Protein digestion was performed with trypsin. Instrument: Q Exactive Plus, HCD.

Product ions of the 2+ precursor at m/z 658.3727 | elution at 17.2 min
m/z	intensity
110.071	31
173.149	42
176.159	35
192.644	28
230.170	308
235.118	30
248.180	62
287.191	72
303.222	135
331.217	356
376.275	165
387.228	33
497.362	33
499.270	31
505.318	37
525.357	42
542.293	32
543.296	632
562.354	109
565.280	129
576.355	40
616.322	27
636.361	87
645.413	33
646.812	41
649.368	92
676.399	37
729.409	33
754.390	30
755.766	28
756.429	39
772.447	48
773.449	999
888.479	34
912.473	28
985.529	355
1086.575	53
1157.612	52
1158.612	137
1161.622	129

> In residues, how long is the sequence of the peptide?
Its length is 7 residues.

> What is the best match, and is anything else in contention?
[+229.1629]-TPDPNWK[+229.1629]
Match confidence: confident

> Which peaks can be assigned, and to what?
y1 +K[+229.1629] = 376.275, y2 +W = 562.354, y3 +N = 676.399, y4 +P = 773.449, y4++ = 387.228, y5 +D = 888.479, y6 +P = 985.529, b1 +[+229.1629]-T = 331.217, b3 +PD = 543.296, b5 +PN = 754.390, y4-NH3 = 756.429, a1 = 303.222, p-H2O++ = 649.368, tag ion = 230.170